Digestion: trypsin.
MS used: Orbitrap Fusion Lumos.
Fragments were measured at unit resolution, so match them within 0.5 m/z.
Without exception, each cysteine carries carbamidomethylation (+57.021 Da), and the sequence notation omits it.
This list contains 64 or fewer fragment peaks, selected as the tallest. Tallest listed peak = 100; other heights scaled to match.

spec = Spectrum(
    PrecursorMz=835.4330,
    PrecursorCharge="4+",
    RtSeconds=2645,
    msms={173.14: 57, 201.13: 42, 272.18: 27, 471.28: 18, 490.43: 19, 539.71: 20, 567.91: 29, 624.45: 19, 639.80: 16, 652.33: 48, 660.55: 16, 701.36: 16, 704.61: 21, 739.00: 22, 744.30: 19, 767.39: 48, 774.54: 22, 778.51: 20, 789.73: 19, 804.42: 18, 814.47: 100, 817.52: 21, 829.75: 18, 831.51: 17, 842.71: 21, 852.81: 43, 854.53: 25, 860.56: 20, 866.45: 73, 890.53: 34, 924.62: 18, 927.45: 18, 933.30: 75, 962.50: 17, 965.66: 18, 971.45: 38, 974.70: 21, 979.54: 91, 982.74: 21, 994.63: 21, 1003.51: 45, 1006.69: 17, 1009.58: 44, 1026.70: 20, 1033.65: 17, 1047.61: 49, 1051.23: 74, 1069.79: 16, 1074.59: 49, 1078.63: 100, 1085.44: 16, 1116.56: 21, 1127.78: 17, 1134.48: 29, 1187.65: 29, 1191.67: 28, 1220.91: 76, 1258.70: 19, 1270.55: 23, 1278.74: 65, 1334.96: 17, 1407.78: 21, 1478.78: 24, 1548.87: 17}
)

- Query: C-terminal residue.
  Arginine (R).

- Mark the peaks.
  272.18 y2 +PR, 652.33 y5 +HNE, 767.39 y6 +D, 866.45 y7 +V, 979.54 y8 +L, 490.43 y8++, 1078.63 y9 +V, 1191.67 y10 +I, 1278.74 y11 +S, 639.80 y11++, 1407.78 y12 +E, 704.61 y12++, 1478.78 y13 +A, 982.74 y18++, 1051.23 y19++ +H, 701.36 y19+++, 744.30 y20+++ +E, 1220.91 y22++ +PI, 814.47 y22+++, 852.81 y23+++ +D, 1334.96 y24++ +L, 890.53 y24+++, 1009.58 y27+++ +DLE, 201.13 b2 +TV, 1074.59 b20++, 962.50 y8-NH3, 173.14 a2, 933.30 y17++ or y25+++

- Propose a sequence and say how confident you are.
  TVLDLELDPIEHVSDLAAESIVLVDHNEPR (almost certain)

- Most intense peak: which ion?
  Ion: y22+++. m/z: 814.47. Corresponds to the last 22 residues (PIEHVSDLAAESIVLVDHNEPR), charge 3+.

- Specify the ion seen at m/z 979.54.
  Ion y8 is the peak at m/z 979.54: the last 8 residues (LVDHNEPR), charge 1+.